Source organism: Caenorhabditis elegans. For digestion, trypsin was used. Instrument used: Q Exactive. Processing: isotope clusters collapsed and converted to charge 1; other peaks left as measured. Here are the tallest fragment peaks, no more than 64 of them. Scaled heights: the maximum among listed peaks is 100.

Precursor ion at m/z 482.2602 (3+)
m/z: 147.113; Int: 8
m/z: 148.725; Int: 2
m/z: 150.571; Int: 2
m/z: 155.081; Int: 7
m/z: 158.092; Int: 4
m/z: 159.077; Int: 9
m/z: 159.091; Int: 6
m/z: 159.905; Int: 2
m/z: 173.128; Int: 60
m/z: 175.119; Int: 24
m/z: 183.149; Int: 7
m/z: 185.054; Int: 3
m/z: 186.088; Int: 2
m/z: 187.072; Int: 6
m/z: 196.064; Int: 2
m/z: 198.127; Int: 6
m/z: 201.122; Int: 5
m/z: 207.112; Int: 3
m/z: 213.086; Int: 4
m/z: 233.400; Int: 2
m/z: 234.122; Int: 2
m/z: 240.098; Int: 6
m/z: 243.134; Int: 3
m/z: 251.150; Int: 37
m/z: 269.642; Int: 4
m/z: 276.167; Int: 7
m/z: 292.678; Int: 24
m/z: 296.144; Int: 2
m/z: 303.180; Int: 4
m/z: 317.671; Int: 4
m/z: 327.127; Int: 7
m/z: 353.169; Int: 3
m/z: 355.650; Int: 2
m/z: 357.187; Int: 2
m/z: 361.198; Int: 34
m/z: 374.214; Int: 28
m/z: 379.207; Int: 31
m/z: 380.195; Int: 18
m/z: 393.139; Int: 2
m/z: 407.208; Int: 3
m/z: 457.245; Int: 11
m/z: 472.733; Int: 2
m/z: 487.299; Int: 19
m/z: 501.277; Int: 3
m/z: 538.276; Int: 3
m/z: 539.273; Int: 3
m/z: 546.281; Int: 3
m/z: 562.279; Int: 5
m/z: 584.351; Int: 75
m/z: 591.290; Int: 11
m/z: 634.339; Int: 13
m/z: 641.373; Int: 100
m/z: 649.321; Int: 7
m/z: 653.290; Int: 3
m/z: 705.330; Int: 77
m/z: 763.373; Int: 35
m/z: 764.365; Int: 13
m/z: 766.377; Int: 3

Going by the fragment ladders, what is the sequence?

Neutral mass 1443.759 Da (precursor m/z 482.2602, 3+).

The y ladder begins at 19.018 (water plus a proton) and is read from the C-terminus:
y1 175.119: +156.101 = R
y2 303.180: +128.061 = Q
y3 374.214: +71.034 = A
y4 487.299: +113.085 = L/I
y5 584.351: +97.052 = P
y6 641.373: +57.022 = G
Remainder from the last y ion to MH+: 803.39 = a stretch of undetermined residues

The b series goes from the N-terminus, and its starting value is a proton (1.007):
b2 251.150: +250.143 = a gap (could be H + L/I, in either order)
b3 379.207: +128.057 = Q
b5 591.290: +212.083 = a gap (could be D + P, in either order)
b6 705.330: +114.040 = N

Across the two ladders, b 705.330 to the complement of y 641.373: 99.07 = V

Combined: (250.143 Da)Q(212.083 Da)NVGPLAQR. These steps give only the mass of each gap. L is written for L/I.

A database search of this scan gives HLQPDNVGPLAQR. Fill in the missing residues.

HL accounts for the 250.143 gap (calc. 250.143).
PD accounts for the 212.083 gap (calc. 212.080).
Peptide mass: 1443.758 Da (calculated).

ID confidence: 99%
Identified fragments: 155.081 int. GP; 158.092 y1-NH3+; 175.119 y1+; 213.086 int. PD; 251.150 b2+; 292.678 y5++; 296.144 b5++; 303.180 y2+; 327.127 int. PDN; 353.169 b6++; 357.187 y3-NH3+; 361.198 b3-H2O+; 374.214 y3+; 379.207 b3+; 487.299 y4+; 584.351 y5+; 591.290 b5+; 641.373 y6+; 705.330 b6+